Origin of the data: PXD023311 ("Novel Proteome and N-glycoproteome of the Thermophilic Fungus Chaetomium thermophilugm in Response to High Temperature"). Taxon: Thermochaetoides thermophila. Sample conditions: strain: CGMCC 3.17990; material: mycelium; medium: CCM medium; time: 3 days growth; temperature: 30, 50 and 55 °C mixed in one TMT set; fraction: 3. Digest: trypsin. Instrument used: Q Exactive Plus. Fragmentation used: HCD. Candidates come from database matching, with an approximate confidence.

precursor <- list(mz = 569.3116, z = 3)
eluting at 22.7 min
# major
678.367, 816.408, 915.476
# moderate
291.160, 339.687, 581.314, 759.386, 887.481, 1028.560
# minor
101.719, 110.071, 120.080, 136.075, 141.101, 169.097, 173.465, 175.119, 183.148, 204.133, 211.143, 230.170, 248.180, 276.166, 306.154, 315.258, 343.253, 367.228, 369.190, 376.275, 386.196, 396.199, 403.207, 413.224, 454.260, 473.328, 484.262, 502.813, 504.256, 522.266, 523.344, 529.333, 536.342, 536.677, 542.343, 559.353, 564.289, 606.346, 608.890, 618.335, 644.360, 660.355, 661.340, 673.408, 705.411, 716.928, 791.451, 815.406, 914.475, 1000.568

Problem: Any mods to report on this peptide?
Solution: Yes, this peptide carries a TMT 6/10/11-plex tag on the N-terminus.

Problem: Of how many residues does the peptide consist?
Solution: The peptide is 13 residues long.

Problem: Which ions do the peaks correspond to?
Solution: 175.12 = y1 +R, 276.17 = y2 +T, 413.22 = y3 +H, 484.26 = y4 +A, 581.31 = y5 +P, 291.16 = y5^2, 678.37 = y6 +P, 339.69 = y6^2, 791.45 = y7 +I, 343.25 = b1 +[+229.1629]-L, 529.33 = b2 +W, 644.36 = b3 +D, 759.39 = b4 +D, 816.41 = b5 +G, 915.48 = b6 +V, 1028.56 = b7 +I, 396.20 = y3-17, 564.29 = y5-17, 660.36 = y6-18, 661.34 = y6-17, 315.26 = a1, 887.48 = a6, 1000.57 = a7, 141.10 = int PA-28, 169.10 = int PA, 183.15 = int IP-28, 211.14 = int IP, 306.15 = int PAH, 403.21 = int PPAH, 504.26 = int PPAHT, 110.07 = H immonium, 230.17 = tag ion

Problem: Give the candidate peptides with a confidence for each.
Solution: [+229.1629]-LWDDGVIPPAHTR (99%)

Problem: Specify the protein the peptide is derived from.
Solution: methylcrotonoyl-CoA carboxylase (CTHT_0013320, G0S1E6, Chaetomium thermophilum), residues 572 to 584.

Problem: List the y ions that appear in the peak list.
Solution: y1, y2, y3, y4, y5, y6 and y7.

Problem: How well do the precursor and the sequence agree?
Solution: The computed m/z is 569.3123; the error is therefore -1.2 ppm.

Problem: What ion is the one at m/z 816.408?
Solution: mz=816.408; ion=b5; description=the first 5 residues (LWDDG), charge 1+